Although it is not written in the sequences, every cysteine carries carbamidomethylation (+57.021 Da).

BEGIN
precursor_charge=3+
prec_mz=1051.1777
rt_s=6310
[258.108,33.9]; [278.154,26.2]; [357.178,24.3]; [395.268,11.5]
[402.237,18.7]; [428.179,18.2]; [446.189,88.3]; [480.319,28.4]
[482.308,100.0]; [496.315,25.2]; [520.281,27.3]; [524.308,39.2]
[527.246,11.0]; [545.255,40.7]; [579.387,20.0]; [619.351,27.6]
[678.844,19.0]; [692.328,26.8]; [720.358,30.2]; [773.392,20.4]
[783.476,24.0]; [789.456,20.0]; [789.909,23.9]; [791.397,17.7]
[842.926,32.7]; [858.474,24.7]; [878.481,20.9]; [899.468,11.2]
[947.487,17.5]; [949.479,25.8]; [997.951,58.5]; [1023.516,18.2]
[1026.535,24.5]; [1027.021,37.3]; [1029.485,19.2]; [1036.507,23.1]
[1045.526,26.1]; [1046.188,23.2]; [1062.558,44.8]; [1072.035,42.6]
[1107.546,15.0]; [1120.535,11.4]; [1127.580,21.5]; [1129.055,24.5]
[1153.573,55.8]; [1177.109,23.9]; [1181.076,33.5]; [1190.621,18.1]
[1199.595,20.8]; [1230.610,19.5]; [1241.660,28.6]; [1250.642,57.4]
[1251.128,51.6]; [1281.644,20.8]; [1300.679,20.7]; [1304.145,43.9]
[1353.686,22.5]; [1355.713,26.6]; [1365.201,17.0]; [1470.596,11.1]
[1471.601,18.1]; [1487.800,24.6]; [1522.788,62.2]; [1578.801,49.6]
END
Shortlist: {"TSQEVFVM[Oxidation]APHSKDPSIQGFCGIVEIMK": 0.99}
Elemental formula: C138H219N35O43S3
Precursor error: -2.4 ppm
Share of listed intensity explained: 38%
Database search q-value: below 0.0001
Organism: Nematostella vectensis
Measured neutral mass: 3150.511 Da
Order taken from the database: T1-E4, H11-D14, P15-I17, G19-F20, G22-I23, E25-I26, M27-K28
Assignments: 278.154 [y2], 520.281 [y4], 619.351 [y5], 789.456 [y7], 949.479 [y8], 1153.573 [y10], 1281.644 [y11], 1578.801 [y14], 789.909 [y14++], 1023.516 [y18++], 1072.035 [y19++], 1107.546 [y20++], 1181.076 [y21++], 1230.610 [y22++], 1304.145 [y23++], 1353.686 [y24++], 446.189 [b4], 545.255 [b5], 692.328 [b6], 791.397 [b7], 428.179 [b4-H2O], 527.246 [b5-H2O], 773.392 [b7-H2O], 357.178 [int. QEV]

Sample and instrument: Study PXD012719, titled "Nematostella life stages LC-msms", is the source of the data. Biological source: Nematostella vectensis. Digestion protease: trypsin. Instrument and fragmentation method: Q Exactive, HCD.